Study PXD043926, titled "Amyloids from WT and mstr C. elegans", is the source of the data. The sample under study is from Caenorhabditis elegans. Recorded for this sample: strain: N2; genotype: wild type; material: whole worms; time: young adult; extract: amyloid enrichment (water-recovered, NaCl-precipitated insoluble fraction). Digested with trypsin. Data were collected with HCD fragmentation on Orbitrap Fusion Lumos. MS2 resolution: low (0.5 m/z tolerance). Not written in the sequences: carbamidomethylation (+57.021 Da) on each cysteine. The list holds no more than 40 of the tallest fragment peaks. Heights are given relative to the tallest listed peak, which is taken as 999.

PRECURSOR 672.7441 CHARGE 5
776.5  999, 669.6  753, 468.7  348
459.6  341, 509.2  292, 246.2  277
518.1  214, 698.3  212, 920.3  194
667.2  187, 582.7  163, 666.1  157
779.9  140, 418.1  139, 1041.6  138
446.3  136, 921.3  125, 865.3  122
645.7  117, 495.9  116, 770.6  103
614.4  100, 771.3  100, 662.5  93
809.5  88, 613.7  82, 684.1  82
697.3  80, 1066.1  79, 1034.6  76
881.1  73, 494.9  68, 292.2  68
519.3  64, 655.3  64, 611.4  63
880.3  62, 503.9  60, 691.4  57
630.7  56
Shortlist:
1. EAQRIVHTVPVYKPTVHDWYNKSYSDAR: probable, 90%
Modified residues: none | Theoretical neutral mass: 3358.6847 Da | Error: -0.2 ppm | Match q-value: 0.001 | Protein match: Uncharacterized protein (C46G7.2, O02141) | Protein positions: 95-122 | Taxon: Caenorhabditis elegans
Fragment ions: {"y(19)^3": 776.5, "b(8)^2": 468.7, "y(2)": 246.2, "b(9)^2": 518.1, "y(6)": 698.3, "y(15)^2": 920.3, "b(7)^2": 418.1, "y(12)^2": 771.3, "y(15)^3": 613.7, "b(6) or b(12)^2": 697.3, "b(9)": 1034.6, "y(5)": 611.4, "b(18)^3": 691.4}